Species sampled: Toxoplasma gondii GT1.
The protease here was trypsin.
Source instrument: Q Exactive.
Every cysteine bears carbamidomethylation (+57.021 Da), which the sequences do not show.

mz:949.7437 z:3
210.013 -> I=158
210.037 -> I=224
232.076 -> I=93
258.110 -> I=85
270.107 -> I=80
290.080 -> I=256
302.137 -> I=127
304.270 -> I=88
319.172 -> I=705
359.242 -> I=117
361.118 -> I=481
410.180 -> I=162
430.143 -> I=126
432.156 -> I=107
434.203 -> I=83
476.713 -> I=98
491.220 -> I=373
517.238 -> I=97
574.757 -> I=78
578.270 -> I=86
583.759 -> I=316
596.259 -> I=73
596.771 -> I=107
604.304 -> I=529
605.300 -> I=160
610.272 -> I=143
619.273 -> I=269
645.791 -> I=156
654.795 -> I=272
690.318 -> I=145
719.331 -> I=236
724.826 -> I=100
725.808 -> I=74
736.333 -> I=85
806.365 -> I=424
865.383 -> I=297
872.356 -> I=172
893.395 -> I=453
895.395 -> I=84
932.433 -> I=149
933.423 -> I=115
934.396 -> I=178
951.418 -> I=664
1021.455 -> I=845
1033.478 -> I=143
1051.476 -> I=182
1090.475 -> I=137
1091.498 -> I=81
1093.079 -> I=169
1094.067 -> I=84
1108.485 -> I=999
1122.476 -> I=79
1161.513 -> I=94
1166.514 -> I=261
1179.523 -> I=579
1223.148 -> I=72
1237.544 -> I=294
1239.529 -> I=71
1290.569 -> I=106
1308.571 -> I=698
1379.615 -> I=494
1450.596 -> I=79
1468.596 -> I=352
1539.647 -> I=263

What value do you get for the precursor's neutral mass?
Applying (m/z − 1.00728) × 3 yields 2846.209 Da.

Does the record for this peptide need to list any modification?
None.

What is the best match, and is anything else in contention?
GGASHPASAESVDAAACEASAGSSDLGDGSR [0.99]

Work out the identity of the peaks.
1108.485 is y12, 1021.455 is y11, 319.172 is y3, 1308.571 is b15, 1179.523 is y13, 604.304 is y6, 1379.615 is b16, 361.118 is ACE internal, 893.395 is y9, 806.365 is y8, 491.220 is y5, 1468.596 is y15, 583.759 is b13^2+, 865.383 is b10, 1237.544 is b14, 654.795 is b15^2+, 619.273 is b14^2+, 1539.647 is b17, 1166.514 is b13, 290.080 is CE internal, 719.331 is y7, 1051.476 is b12, 934.396 is b11-H2O, 410.180 is b5, 645.791 is b15-H2O^2+, 690.318 is b16^2+, 1033.478 is b12-H2O, 610.272 is b14-H2O^2+, 1090.475 is y12-H2O, 302.137 is SVD internal, 432.156 is AACE internal, 1290.569 is b15-H2O, 476.713 is b11^2+, 517.238 is b12-H2O^2+, 1161.513 is y13-H2O, 232.076 is AC internal, 578.270 is b7, 736.333 is b9, 258.110 is DAA internal, 434.203 is y4, 1450.596 is y15-H2O, 1122.476 is b25^2+, 574.757 is b13-H2O^2+, 725.808 is y15-H2O^2+